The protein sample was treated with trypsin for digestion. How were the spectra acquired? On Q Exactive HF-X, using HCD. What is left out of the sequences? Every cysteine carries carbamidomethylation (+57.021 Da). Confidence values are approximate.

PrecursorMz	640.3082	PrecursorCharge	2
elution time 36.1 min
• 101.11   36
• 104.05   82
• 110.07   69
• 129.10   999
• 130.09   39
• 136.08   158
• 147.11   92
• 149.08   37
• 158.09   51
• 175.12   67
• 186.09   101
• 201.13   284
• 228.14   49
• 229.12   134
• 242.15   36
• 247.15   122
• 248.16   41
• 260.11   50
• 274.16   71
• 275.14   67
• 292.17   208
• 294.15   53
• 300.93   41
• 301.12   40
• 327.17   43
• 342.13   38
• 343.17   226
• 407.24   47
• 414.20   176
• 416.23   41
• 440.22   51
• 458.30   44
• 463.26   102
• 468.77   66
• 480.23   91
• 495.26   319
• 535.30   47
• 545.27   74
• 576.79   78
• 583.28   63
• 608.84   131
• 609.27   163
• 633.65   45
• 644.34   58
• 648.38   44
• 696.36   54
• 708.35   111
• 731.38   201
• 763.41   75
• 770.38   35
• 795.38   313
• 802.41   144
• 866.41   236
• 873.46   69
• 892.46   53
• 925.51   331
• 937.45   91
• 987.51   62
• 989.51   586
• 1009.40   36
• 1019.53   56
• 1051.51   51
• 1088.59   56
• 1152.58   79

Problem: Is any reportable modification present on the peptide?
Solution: The answer is yes: oxidation on M11.

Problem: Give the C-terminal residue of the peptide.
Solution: R, that is, arginine.

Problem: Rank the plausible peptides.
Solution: DLNAASVESAM[+15.9949]R, secure, 99%

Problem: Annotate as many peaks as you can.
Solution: 175.12: y1 +R | 480.23: y4 +SAM[+15.9949] | 609.27: y5 +E | 708.35: y6 +V | 795.38: y7 +S | 866.41: y8 +A | 937.45: y9 +A | 229.12: b2 +DL | 343.17: b3 +N | 414.20: b4 +A | 158.09: y1-17 | 416.23: y4-64 | 545.27: y5-64 | 644.34: y6-64 | 731.38: y7-64 | 802.41: y8-64 | 873.46: y9-64 | 201.13: a2 | 104.05: imm(M)

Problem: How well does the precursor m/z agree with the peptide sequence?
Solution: We calculate m/z 640.3010, so the error is +11.3 ppm.

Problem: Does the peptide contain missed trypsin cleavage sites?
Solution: No missed sites.

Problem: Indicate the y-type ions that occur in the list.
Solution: y1, y4, y5, y6, y7, y8 and y9.